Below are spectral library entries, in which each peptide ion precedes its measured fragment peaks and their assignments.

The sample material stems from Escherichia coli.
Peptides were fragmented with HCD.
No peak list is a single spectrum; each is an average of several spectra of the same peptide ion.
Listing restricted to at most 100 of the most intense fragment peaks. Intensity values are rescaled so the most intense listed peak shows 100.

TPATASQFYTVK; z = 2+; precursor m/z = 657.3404
97.220 <28>
101.071 <18> immonium Q
102.055 <9>
104.053 <32>
110.072 <34>
120.081 <44> immonium F
129.102 <81> y1-H2O
130.086 <35> y1-NH3
136.076 <100> immonium Y
141.102 <21>
143.118 <8>
147.113 <53> y1
155.081 <7>
158.092 <9>
159.076 <9>
169.097 <33>
169.133 <9>
171.113 <47> a2
175.106 <15>
175.120 <51>
183.113 <9>
185.092 <37>
188.074 <11>
197.129 <13>
199.108 <50> b2
199.180 <9>
201.087 <11>
201.123 <11>
203.103 <39>
215.139 <9>
219.149 <10>
226.118 <15>
227.175 <7>
233.095 <28>
240.098 <10>
240.134 <16>
244.165 <21>
249.160 <88>
252.134 <17> b3-H2O
258.108 <8>
261.090 <46>
270.145 <47> b3
277.154 <23>
298.175 <27>
299.172 <12>
326.171 <9>
327.138 <11>
339.141 <9>
347.227 <11> y3
353.155 <16>
367.172 <6>
371.192 <7> b4
398.243 <25>
411.235 <25>
428.261 <15>
429.249 <7>
446.767 <7>
500.283 <17>
504.252 <8>
510.290 <13> y4
527.333 <36>
529.296 <13>
533.267 <17>
566.332 <14>
599.352 <8>
606.820 <10> y11++
617.336 <8>
632.334 <11>
638.360 <50>
648.334 <11> precursor-H2O++
779.404 <13>
809.487 <92>
872.449 <33> y7
910.537 <12>
915.504 <20>
943.485 <24> y8
944.502 <24> y8 iso1
997.564 <23>
1036.502 <14>
1044.532 <35> y9
1115.567 <33> y10
ID confidence: 99%

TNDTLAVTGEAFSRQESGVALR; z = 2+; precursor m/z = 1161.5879
90.095 <31>
101.071 <13> immonium Q
102.055 <8> immonium E
110.071 <36>
112.087 <14> immonium R-NH3
115.087 <9>
116.070 <10>
120.081 <30> immonium F
129.066 <15>
129.102 <59>
129.122 <9>
130.086 <7>
136.075 <25>
137.116 <29>
143.117 <11>
147.112 <12>
155.081 <8>
155.127 <8>
157.133 <7>
158.092 <15> y1-NH3
167.092 <10>
169.097 <7>
169.133 <12>
173.092 <7> int. EA-CO
173.128 <9> int. VT-CO
175.118 <100> y1
181.097 <8>
185.092 <7>
187.143 <11> int. TL-CO
197.128 <11> int. TL-H2O
199.071 <10> b2-NH3
199.107 <7>
201.087 <14> int. EA
201.123 <13> int. VT
215.138 <18> int. TL
216.097 <32> b2
226.118 <13>
227.102 <9>
230.077 <10> int. ND
242.149 <14>
254.149 <7>
256.165 <8>
271.176 <8> y2-NH3
286.175 <13> int. TLA
288.202 <12> y2
294.181 <7>
312.154 <13> int. DTL-H2O
313.113 <15> b3-H2O
315.165 <11> int. SGVA
330.165 <7> int. DTL
331.124 <39> b3
342.215 <7> y3-NH3
359.239 <13> y3
397.133 <13>
399.186 <9>
401.203 <9> int. DTLA
414.161 <29> b4-H2O
415.143 <14> b4-NH3
426.198 <7>
427.181 <21>
432.171 <33> b4
510.220 <9>
515.246 <9>
515.328 <10> y5
517.259 <9> a5
527.244 <16> b5-H2O
545.256 <8> b5
581.255 <8>
598.280 <17> b6-H2O
602.360 <50> y6
616.291 <13> b6
660.853 <32> y12++
731.405 <9> y7
752.928 <7>
761.436 <10>
771.309 <8>
804.411 <8> y15++
859.457 <13> y8
889.463 <9> y17++
935.018 <7>
946.002 <8> y18++
953.528 <7>
974.515 <11>
996.526 <69> y19++
1003.078 <16>
1054.540 <9>
1085.567 <14> y10-NH3
1130.565 <8>
1139.573 <27>
1140.074 <43>
1152.577 <20> precursor-H2O++
1232.631 <8> y11-NH3
1303.671 <8> y12-NH3
1304.685 <11> y12-NH3 iso1
1480.798 <16>
1489.727 <14> y14-NH3
1590.785 <24> y15-NH3
1689.858 <13> y16-NH3
1721.806 <7>
1760.893 <11> y17-NH3
ID confidence: 99%

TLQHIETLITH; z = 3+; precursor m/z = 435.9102
101.071 <25> immonium Q
102.055 <19> immonium E
104.053 <28>
110.072 <64> immonium H
112.087 <4>
113.071 <6>
115.087 <7>
120.081 <62>
129.066 <5> y2++
129.102 <48>
130.050 <3>
130.086 <22>
131.081 <10>
131.118 <3>
136.076 <20>
141.066 <9>
141.102 <15>
142.123 <4>
143.082 <4>
143.118 <14>
147.113 <34>
156.077 <71> y1
157.097 <4>
157.134 <16>
158.092 <7>
159.076 <13>
169.097 <11>
169.134 <11>
171.113 <5>
171.149 <3>
173.129 <4>
175.119 <51>
176.107 <11>
183.113 <5>
183.149 <3>
185.128 <12>
185.165 <11>
187.071 <10>
187.108 <4>
187.144 <100> a2
195.088 <3>
197.128 <8> b2-H2O
199.108 <3>
199.181 <8>
201.123 <8>
213.160 <5>
215.139 <19> b2
217.137 <9>
220.120 <4>
221.103 <12>
221.128 <11>
223.155 <4>
227.103 <5>
229.118 <4>
231.114 <3>
233.165 <7>
239.114 <15> y2-H2O
242.150 <5> y4++
243.134 <7>
244.165 <13>
246.181 <20>
248.113 <9>
249.098 <28>
249.123 <6>
251.150 <5>
257.124 <35> y2
261.159 <5>
266.124 <6>
267.109 <4>
288.202 <6>
291.618 <3>
326.170 <3> b3-NH3
361.198 <4>
362.183 <6>
370.207 <11> y3
393.224 <8>
425.260 <3>
480.257 <5> b4
491.230 <6>
498.306 <5>
508.253 <11> int. QHIE
537.292 <7> y9-H2O++
537.787 <9> y9-NH3++
572.330 <6>
573.344 <5>
584.340 <6> y5
594.330 <4> y10-NH3++
599.353 <4>
621.333 <9>
627.346 <30>
628.429 <3>
686.429 <4>
695.370 <3> y6-H2O
698.419 <4>
704.371 <4> b6-H2O
713.383 <7> y6
723.385 <5>
726.415 <8>
817.455 <3>
826.468 <6> y7
ID confidence: 99%